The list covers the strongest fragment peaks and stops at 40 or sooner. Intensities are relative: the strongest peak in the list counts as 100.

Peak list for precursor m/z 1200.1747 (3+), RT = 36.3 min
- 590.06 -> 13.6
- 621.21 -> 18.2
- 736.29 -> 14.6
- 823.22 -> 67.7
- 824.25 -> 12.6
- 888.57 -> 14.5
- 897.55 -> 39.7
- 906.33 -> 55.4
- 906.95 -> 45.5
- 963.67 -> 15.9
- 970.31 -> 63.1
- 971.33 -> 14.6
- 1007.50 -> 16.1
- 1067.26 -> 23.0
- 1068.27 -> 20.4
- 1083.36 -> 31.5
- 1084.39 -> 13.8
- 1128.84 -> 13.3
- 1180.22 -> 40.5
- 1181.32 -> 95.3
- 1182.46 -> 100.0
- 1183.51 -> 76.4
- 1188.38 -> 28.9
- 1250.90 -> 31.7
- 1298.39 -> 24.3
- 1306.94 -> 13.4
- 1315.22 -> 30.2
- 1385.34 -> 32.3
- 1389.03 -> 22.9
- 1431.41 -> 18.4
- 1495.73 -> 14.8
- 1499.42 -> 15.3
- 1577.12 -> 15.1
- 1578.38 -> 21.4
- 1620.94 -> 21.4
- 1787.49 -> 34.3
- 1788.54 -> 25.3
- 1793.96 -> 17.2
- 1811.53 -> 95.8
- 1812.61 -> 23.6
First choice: NMLSYDFDLVGSDQSDPNTNSTNLFSDDTDDR - confident, 99%
Modifications: none
Molecular formula: C148H220N40O63S
Calculated monoisotopic mass: 3597.4962 Da
Share of listed intensity explained: 64%
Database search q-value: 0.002
Neutral mass: 3597.502 Da
Order taken from the database: N1-L3, D6-D8, V10-S12, D13-Q14, P17-T19, T22-N23, D28-R32
Fragment annotation: 621.21 -> y5, 736.29 -> y6, 823.22 -> y7, 824.25 -> y7 13C, 906.33 -> y16(2+), 963.67 -> y17(2+), 970.31 -> y8, 971.33 -> y8 13C, 1007.50 -> y18(2+), 1083.36 -> y9, 1084.39 -> y9 13C, 1128.84 -> y20(2+), 1181.32 -> b10-NH3, 1250.90 -> y23(2+), 1298.39 -> y11, 1306.94 -> y24(2+), 1315.22 -> b24(2+), 1385.34 -> y12, 1389.03 -> b25(2+), 1495.73 -> y27(2+), 1499.42 -> y13, 1577.12 -> y28(2+), 1620.94 -> y29(2+), 1787.49 -> b16, 1788.54 -> b16 13C, 1811.53 -> y16, 1812.61 -> y16 13C

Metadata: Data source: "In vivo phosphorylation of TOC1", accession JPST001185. The biological source of the sample is Arabidopsis thaliana. Experimental condition: material: leaf; extract: anti-Myc immunoprecipitate, SDS-PAGE gel band. Digestion enzyme: trypsin. Recorded with CID fragmentation (instrument: LTQ Orbitrap). Fragment m/z values are accurate only to about 0.5.